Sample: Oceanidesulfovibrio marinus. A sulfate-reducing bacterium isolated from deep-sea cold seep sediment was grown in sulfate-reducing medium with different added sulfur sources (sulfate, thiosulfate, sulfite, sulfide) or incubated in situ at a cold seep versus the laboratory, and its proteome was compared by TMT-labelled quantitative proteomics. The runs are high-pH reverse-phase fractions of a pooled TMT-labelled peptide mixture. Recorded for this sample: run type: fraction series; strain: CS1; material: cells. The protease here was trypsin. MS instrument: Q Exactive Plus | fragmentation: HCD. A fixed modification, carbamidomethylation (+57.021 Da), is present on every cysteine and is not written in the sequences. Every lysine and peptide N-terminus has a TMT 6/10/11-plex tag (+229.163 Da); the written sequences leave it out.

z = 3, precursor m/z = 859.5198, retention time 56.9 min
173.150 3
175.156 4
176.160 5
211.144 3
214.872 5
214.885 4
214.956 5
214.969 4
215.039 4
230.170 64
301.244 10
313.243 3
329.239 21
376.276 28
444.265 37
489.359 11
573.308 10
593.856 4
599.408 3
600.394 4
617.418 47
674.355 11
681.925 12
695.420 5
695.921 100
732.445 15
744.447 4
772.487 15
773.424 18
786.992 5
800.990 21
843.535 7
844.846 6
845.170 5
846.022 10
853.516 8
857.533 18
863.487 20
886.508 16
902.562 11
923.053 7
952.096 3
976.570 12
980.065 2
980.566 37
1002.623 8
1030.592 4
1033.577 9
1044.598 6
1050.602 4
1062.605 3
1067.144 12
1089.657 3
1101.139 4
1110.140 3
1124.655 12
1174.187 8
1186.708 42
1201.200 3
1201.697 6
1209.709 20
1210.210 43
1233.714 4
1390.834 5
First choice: VDETVLFKPLLMDQLK
Confidence in the match: secure, 99%
Other possibilities: none
PTMs: only the fixed ones
Error: +4.2 ppm
Intensity explained: 79%
Bond coverage: 15 of 15
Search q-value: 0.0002
Taxon: Oceanidesulfovibrio marinus
Labelled peaks: 376.276 (y1+), 489.359 (y2+), 617.418 (y3+), 732.445 (y4+), 863.487 (y5+), 976.570 (y6+), 1089.657 (y7+), 1186.708 (y8+), 593.856 (y8++), 772.487 (y9++), 846.022 (y10++), 902.562 (y11++), 952.096 (y12++), 1002.623 (y13++), 1067.144 (y14++), 1124.655 (y15++), 329.239 (b1+), 444.265 (b2+), 573.308 (b3+), 674.355 (b4+), 773.424 (b5+), 886.508 (b6+), 1033.577 (b7+), 1390.834 (b8+), 695.921 (b8++), 744.447 (b9++), 800.990 (b10++), 857.533 (b11++), 923.053 (b12++), 980.566 (b13++), 1044.598 (b14++), 1101.139 (b15++), 599.408 (y3-H2O+), 600.394 (y3-NH3+), 301.244 (a1+), 853.516 (parent-H2O+++), 211.144 (int. PL), 230.170 (cleaved tag)